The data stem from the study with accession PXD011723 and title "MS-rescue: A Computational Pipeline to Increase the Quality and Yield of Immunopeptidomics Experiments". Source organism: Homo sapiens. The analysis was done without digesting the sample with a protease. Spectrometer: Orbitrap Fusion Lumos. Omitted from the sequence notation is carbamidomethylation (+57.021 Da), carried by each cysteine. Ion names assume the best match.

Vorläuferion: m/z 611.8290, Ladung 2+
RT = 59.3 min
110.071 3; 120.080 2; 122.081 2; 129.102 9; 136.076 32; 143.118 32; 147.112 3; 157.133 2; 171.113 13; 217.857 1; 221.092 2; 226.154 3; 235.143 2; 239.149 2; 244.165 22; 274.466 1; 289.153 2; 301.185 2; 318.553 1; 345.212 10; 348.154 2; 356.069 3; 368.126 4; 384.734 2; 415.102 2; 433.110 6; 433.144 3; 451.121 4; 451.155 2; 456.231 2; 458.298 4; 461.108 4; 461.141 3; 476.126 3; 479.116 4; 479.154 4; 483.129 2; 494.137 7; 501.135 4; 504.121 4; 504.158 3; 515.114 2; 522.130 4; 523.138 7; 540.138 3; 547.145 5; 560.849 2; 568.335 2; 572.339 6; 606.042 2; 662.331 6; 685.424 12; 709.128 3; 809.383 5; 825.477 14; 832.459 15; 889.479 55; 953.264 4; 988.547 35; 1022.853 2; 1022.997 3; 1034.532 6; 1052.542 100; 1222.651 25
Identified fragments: {"147.112": "y1", "244.165": "y2", "345.212": "y3", "458.298": "y4", "572.339": "y5", "685.424": "y6", "832.459": "y7", "889.479": "y8", "1052.542": "y9", "171.113": "b2", "129.102": "y1-H2O", "226.154": "y2-H2O", "825.477": "y8-CH4SO", "988.547": "y9-CH4SO", "1034.532": "y9-H2O", "143.118": "a2", "1222.651": "precursor", "221.092": "internal-YG", "368.126": "internal-YGM[Oxidation]", "136.076": "Y immonium"}
Assignment: AVYGM[Oxidation]LNLTPK
Match confidence: 0.99
Close rivals: none
Mods: oxidation on M5
Formula: C55H91N13O16S
Backbone bonds with an ion: 9 of 10
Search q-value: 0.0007
Protein's organism: Homo sapiens
Residues the ladder does not order: A1-V2